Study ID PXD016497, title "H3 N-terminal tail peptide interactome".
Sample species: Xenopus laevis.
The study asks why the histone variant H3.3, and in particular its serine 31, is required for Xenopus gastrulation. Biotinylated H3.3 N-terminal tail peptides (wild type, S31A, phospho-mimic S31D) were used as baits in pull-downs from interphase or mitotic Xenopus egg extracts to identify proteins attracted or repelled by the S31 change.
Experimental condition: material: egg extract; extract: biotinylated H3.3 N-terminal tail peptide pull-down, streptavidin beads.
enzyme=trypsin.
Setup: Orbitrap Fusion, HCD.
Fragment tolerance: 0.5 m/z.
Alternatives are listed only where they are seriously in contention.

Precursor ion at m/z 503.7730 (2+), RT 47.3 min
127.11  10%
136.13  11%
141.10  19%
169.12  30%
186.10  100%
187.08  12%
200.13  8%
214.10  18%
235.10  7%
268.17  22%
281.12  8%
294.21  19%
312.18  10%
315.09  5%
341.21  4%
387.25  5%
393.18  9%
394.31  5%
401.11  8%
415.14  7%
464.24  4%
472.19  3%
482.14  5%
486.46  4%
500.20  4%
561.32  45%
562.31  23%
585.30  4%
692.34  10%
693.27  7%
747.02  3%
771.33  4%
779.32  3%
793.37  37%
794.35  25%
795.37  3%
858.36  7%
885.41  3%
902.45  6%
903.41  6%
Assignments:
a(2)	186.10
y(5)	561.32
y(7)	793.37
y(2)	294.21
b(2)	214.10
y(6)	692.34
y(3)	393.18
y(5)^2	281.12
b(3)	315.09
y(4)	464.24
Candidate: NVTMPAVFK
Probability correct: 99%
Mods: none; Formula: C46H75N11O12S; Intensity explained: 49%; Taxon: Xenopus laevis; Measured neutral mass: 1005.531 Da